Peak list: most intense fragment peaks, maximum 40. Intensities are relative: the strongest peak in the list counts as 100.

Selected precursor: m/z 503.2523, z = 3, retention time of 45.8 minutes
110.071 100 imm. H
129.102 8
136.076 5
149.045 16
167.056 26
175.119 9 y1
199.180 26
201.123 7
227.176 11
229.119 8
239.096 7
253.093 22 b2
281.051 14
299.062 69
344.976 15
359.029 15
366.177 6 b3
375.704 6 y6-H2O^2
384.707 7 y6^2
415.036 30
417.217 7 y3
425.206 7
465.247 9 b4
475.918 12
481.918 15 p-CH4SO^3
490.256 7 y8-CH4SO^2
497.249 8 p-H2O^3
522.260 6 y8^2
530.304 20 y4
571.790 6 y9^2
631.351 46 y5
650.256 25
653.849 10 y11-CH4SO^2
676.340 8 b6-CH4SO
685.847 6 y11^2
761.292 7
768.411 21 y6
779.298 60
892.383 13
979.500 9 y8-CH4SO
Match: HDLVM(ox)QHTLQNR
Probability: 99%
Molecular formula: C62H102N22O20S | Precursor mass error: -0.7 ppm | Share of listed intensity explained: 46% | Species: Saccharomyces cerevisiae | Neutral mass: 1506.735 Da | Stretches of unproven order: M5-Q6, Q10-N11

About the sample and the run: Sample from Saccharomyces cerevisiae. Sample details: material: mitochondria. The peptides come from proteins digested with trypsin. The measurements were made on Orbitrap Exploris 480.